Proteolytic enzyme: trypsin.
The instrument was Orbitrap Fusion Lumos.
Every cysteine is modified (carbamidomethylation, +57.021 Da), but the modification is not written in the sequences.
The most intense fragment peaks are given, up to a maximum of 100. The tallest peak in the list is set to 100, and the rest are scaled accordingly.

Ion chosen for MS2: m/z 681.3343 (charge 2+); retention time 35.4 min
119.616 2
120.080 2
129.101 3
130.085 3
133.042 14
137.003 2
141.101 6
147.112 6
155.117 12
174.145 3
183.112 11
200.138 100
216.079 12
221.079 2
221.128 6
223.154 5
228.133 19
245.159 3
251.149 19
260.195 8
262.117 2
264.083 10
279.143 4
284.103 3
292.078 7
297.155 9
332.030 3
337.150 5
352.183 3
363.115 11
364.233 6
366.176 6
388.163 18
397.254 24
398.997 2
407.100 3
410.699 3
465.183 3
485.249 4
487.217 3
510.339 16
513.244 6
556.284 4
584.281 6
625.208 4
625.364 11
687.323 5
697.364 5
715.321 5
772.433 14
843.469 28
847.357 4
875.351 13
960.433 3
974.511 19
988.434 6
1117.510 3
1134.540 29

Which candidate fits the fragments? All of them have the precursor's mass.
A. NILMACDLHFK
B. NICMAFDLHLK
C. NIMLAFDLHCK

The answer is B. Matched b and y ion counts: 3 for A, 11 for B and 3 for C.

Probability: 99%
Interpreted peaks: 120.080 [immonium F], 129.101 [y1-H2O], 130.085 [y1-NH3], 133.042 [immonium C(cam)], 147.112 [y1], 200.138 [a2], 223.154 [int. LH-CO], 228.133 [b2], 251.149 [int. LH], 260.195 [y2], 264.083 [int. CM-CO], 292.078 [int. CM], 363.115 [int. CMA], 364.233 [int. LHL], 366.176 [int. DLH], 388.163 [b3], 397.254 [y3], 510.339 [y4], 513.244 [int. FDLH], 625.364 [y5], 772.433 [y6], 843.469 [y7], 974.511 [y8], 1117.510 [y9-NH3], 1134.540 [y9]